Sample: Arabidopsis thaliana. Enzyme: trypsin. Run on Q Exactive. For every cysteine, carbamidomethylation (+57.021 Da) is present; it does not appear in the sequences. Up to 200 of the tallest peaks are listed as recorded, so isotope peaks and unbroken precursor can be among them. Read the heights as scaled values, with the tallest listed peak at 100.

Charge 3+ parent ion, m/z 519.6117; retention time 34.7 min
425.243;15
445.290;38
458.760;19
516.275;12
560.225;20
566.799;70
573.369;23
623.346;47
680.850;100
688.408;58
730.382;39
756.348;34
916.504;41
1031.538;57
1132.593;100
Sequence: PVDLTDDLDKLQGK - 99%
Modifications: none
Error: +2.5 ppm
Matched intensity: 91%
Bond coverage: 9 of 13
Observed mass: 1555.813 Da
Marked peaks: 425.24 = b4, 458.76 = y8++, 516.28 = y9++, 566.80 = y10++, 573.37 = y5, 623.35 = y11++, 680.85 = y12++, 688.41 = y6, 730.38 = y13++, 756.35 = b7, 916.50 = y8, 1031.54 = y9, 1132.59 = y10